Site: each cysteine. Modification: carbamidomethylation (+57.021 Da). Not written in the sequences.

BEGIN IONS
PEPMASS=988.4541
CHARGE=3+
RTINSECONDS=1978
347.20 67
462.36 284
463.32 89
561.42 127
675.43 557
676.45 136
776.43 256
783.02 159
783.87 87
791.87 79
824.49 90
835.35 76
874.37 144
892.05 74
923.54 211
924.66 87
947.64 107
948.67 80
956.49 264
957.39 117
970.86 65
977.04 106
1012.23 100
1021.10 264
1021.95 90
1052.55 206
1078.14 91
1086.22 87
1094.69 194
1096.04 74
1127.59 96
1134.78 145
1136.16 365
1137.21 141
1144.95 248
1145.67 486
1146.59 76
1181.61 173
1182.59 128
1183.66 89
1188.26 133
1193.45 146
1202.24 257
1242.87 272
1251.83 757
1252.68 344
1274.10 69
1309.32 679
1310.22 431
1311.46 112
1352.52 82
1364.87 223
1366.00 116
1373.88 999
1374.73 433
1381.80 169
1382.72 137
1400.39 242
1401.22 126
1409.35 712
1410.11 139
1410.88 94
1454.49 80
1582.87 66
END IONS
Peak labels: y3 +EAK (347.20), y4 +D (462.36), y5 +V (561.42), y6 +N (675.43), y7 +T (776.43), y8 +F (923.54), y9 +E (1052.55), y10 +E (1181.61), y12 +SL (1381.80), y25^2 (1352.52), b7 (824.49), b15 (1582.87), b16^2 +S (835.35), b17^2 +L (892.05), b18^2 +E (956.49), b19^2 +E (1021.10), b20^2 +F (1094.69), b21^2 +T (1144.95), b22^2 +N (1202.24), b23^2 +V (1251.83), b24^2 +D (1309.32), b25^2 +E (1373.88), b26^2 +A (1409.35), b18-H2O^2 (947.64), b19-H2O^2 (1012.23), b21-H2O^2 (1136.16), b23-H2O^2 (1242.87), b25-H2O^2 (1364.87), b26-H2O^2 (1400.39), y4 isotope (463.32), y6 isotope (676.45), y8 isotope (924.66), y10 isotope (1182.59)
Sequences that fit:
- KMESANYSDDGIATVSLEEFTNVDEAK (0.99)
Molecular formula: C125H195N31O50S; Calculated monoisotopic mass: 2962.3390 Da; Mass error: +0.5 ppm; Matched intensity: 65%; Precursor neutral mass: 2962.340 Da

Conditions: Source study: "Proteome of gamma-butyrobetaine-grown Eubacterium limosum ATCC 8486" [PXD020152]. organism=Eubacterium limosum. Sample details: strain: ATCC 8486; genome: CP019962.1; material: cells; treatment: gamma-butyrobetaine as growth substrate; dose: 50 mM; medium: defined anaerobic low salt medium. Digested with trypsin. MS instrument: Orbitrap Fusion. Fragment masses are of low resolution, good to about 0.5 m/z.